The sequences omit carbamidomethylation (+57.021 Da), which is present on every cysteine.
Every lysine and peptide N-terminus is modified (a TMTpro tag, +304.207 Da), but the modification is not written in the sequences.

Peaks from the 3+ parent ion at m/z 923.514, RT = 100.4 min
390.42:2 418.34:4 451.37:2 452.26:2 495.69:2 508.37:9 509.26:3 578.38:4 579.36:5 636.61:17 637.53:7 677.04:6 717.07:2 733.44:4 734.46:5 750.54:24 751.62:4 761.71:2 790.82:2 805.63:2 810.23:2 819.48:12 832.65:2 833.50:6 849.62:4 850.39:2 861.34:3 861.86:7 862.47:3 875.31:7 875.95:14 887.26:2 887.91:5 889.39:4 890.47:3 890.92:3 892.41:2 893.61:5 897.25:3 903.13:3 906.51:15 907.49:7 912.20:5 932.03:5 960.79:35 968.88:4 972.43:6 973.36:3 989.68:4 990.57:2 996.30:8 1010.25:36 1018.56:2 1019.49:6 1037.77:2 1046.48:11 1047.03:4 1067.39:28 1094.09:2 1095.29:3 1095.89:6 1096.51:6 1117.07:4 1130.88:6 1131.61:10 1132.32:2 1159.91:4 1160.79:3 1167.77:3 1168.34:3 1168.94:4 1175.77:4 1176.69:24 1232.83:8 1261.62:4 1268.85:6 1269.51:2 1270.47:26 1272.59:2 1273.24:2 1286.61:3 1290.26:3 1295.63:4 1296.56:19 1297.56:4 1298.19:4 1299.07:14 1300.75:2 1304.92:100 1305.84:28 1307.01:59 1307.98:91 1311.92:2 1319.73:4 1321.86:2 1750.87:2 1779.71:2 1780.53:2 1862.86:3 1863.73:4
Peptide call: LCVGVRPGECFGLLGVNGAGK (99%)
Mods: only the fixed ones | Elemental formula: C109[13C]14H204N30[15N]4O33S2 | Theoretical neutral mass: 2767.5123 Da | Share of listed intensity explained: 30% | Cleavages seen: 14 of 20 | Protein: Retinal-specific phospholipid-transporting ATPase ABCA4 (Abca4, O35600) | Organism: Mus musculus | Observed mass: 2767.520 Da | Stretches of unproven order: P7-L13
Assigned peaks: 418.34 (b1) | 451.37 (y1) | 508.37 (y2) | 509.26 (y2 isotope) | 578.38 (b2) | 579.36 (y3) | 636.61 (y4) | 637.53 (y4 isotope) | 733.44 (y5-NH3) | 734.46 (b4) | 750.54 (y5) | 751.62 (y5 isotope) | 833.50 (b5) | 849.62 (y6) | 875.95 (b13²⁺) | 906.51 (y7) | 907.49 (y7 isotope) | 932.03 (b14²⁺) | 960.79 (b15²⁺) | 989.68 (b6) | 990.57 (b6 isotope) | 1010.25 (b16²⁺) | 1046.48 (y18²⁺) | 1067.39 (b17²⁺) | 1159.91 (b20²⁺)

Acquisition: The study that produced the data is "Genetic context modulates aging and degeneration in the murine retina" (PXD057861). The sample was sourced from Mus musculus. Sample conditions: material: retina; mixed conditions: nine mouse strains at 4, 12 and 18 months, both sexes, plus pooled carrier channel. Digestion: trypsin. How were the spectra acquired? On Orbitrap Eclipse, using CID. Fragment masses are of low resolution, good to about 0.5 m/z.